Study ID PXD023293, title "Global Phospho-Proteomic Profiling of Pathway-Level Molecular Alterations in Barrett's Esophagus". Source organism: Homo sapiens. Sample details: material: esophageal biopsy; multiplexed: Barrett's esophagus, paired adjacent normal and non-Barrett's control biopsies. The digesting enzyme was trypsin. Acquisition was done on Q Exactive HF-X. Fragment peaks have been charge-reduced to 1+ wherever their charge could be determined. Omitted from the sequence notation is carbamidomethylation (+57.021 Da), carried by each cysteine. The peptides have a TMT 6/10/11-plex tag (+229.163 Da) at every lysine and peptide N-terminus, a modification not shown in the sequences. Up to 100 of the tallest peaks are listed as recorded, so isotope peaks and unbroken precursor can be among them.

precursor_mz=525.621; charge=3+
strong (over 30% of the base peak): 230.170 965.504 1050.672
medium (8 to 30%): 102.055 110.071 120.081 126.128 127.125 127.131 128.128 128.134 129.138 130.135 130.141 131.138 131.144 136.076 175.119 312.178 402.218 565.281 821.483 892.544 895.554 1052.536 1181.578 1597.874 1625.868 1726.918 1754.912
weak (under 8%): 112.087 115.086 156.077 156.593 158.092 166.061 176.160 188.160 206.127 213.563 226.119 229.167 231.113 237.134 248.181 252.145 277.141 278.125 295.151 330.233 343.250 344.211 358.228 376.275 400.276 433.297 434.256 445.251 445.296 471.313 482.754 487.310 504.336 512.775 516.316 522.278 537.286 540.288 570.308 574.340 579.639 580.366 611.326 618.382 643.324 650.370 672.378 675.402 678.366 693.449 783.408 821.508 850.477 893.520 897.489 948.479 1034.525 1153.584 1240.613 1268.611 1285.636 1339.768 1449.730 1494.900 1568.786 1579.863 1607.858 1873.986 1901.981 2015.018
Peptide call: GDYLPQNIQAAR (0.85)
Calculated mass: 1573.8415 Da | Bonds covered: 6 of 11 | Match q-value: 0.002 | Source protein: Protein sel-1 homolog 1 (SEL1L, Q9UBV2) | Protein's organism: Homo sapiens | Observed mass: 1573.841 Da
Annotated peaks:
y1	175.119
y4	445.251
y6	672.378
y8	897.489
b2	402.218
b3	565.281
b4	678.366
y1-NH3	158.092
y7-NH3	783.408
a3	537.286
a4	650.370
R-NH3 immonium	112.087
Y immonium	136.076
whole tag	230.170
tag reporter	126.128
tag reporter	127.125
tag reporter	127.131
tag reporter	128.128
tag reporter	128.134
tag reporter	129.138
tag reporter	130.135
tag reporter	130.141
tag reporter	131.138
tag reporter	131.144